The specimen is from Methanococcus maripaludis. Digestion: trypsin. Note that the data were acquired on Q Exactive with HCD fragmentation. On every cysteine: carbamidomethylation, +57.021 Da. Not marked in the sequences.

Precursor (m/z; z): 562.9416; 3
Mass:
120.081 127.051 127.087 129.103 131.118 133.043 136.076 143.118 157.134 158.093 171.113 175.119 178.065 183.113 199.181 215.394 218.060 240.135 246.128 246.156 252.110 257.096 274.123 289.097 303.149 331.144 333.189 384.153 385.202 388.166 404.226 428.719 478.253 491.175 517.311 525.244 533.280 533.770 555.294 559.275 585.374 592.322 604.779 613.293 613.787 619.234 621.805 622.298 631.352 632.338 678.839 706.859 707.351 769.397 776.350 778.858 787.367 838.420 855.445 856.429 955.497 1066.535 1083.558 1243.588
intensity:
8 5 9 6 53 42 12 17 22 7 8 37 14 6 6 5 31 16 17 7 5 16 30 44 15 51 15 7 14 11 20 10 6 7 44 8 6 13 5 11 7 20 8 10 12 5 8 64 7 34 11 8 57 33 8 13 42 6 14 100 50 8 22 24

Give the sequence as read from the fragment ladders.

The precursor at m/z 562.9416 with charge 3+ has a neutral mass of 1685.803 Da.

Series: y; read from: C-terminus; start: water plus a proton (19.018):
y1 175.119: +156.101 = R
y2 246.156: +71.037 = A
y3 333.189: +87.033 = S
y4 404.226: +71.037 = A
y5 517.311: +113.085 = L/I
y6 632.338: +115.027 = maybe D
y7 769.397: +137.059 = H
y8 856.429: +87.032 = S
y9 955.497: +99.068 = V
y10 1083.558: +128.061 = Q
y11 1243.588: +160.030 = C(+57.02)
Subtract the last y ion from the whole peptide (MH+): 443.22 = an open gap

The b series is read from the N-terminus and starts from a proton (1.007):
b2 274.123: +273.116 = a gap (could be C(+57.02) + L/I, or S + W, in either order)
b3 331.144: +57.021 = G

Joining the ladders at b 331.144 and y 1243.588: 113.09 = L/I

That gives [273.116]GLCQVSH[115.027]LASAR; these steps do not settle the rest. L is written for L/I.

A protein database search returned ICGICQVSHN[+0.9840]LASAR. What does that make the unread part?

IC[+57.0215] accounts for the 273.116 gap (calc. 273.115).
N[+0.9840] accounts for the 115.027 gap (calc. 115.027).
Total: 1685.798 Da calculated, 1685.803 Da from the precursor.

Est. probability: 0.99
Peak identities: 175.119 = y1; 246.156 = y2; 333.189 = y3; 404.226 = y4; 517.311 = y5; 632.338 = y6; 769.397 = y7; 385.202 = y7++; 856.429 = y8; 428.719 = y8++; 955.497 = y9; 478.253 = y9++; 1083.558 = y10; 1243.588 = y11; 622.298 = y11++; 678.839 = y12++; 707.351 = y13++; 787.367 = y14++; 525.244 = y14+++; 274.123 = b2; 331.144 = b3; 158.093 = y1-NH3; 838.420 = y8-H2O; 1066.535 = y10-NH3; 533.280 = y10-H2O++; 533.770 = y10-NH3++; 613.293 = y11-H2O++; 613.787 = y11-NH3++; 778.858 = y14-NH3++; 246.128 = a2; 303.149 = a3; 143.118 = int. GI-CO; 171.113 = int. GI; 218.060 = int. CG; 289.097 = int. CQ; 388.166 = int. CQV; 491.175 = int. CGIC; 133.043 = imm(C(cam))